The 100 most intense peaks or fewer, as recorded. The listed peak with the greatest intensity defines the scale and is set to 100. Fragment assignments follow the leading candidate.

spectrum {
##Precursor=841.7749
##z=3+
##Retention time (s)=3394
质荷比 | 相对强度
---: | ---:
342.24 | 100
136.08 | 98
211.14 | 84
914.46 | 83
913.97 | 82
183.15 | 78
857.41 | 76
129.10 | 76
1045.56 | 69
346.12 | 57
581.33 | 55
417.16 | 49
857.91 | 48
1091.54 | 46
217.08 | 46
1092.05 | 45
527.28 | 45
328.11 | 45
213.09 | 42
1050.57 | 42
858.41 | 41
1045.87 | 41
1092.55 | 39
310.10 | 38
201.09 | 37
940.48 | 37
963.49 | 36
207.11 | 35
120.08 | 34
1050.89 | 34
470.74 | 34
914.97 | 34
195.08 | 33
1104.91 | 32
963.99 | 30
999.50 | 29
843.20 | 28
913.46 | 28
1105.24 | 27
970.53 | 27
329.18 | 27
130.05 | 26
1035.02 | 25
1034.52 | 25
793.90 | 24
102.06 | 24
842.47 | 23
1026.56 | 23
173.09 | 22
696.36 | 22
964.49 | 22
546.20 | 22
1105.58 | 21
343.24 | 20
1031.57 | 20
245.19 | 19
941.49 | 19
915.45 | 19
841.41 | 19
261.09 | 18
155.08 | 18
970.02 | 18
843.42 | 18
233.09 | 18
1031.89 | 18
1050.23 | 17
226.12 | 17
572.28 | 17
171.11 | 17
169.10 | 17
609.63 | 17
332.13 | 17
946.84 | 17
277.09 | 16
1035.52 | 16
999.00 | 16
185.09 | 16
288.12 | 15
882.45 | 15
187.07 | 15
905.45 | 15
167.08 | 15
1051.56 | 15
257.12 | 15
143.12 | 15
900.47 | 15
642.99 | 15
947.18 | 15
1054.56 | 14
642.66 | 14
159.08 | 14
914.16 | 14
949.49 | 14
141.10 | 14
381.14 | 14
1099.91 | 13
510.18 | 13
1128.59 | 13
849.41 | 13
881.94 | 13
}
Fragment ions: 245.19 is y2 +LL | 342.24 is y3 +P | 329.18 is b3 +KAE | 527.28 is b5 +PT | 857.41 is b16++ | 963.49 is b18++ +IV | 999.00 is b19++ +A | 1034.52 is b20++ +A | 1091.54 is b21++ +N | 581.33 is y6-NH3 | 913.46 is y17-NH3++ | 102.06 is imm E | 343.24 is y3 M+1 | 857.91 is b16++ M+1 | 858.41 is b16++ M+2 | 963.99 is b18++ M+1 | 964.49 is b18++ M+2 | 999.50 is b19++ M+1 | 1035.02 is b20++ M+1 | 1035.52 is b20++ M+2 | 1092.05 is b21++ M+1 | 1092.55 is b21++ M+2
Ranked matches: {"KAEPTPGKM(+15.99)QGSLEDQIVAANPLL": 0.85, "KAEPTP(+15.99)GKMQGSLEDQIVAANPLL": 0.05}
The peaks do not settle the modification site.
Calculated mass: 2522.3050 Da
Explained intensity: 27%
Bonds covered: 8 of 23
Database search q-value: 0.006
Precursor neutral mass: 2522.303 Da
Stretches of unproven order: K1-E3, P4-T5, P6-Q16, I17-V18

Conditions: Species sampled: Siniperca chuatsi. The sample: material: fermented fish (Chouguiyu); treatment: spontaneous fermentation; time: 8 days fermentation; extract: peptide extract (0.01 M HCl, ethanol deproteinised). The peptides were measured without protease digestion. Spectra were acquired by HCD fragmentation; the instrument was Q Exactive HF.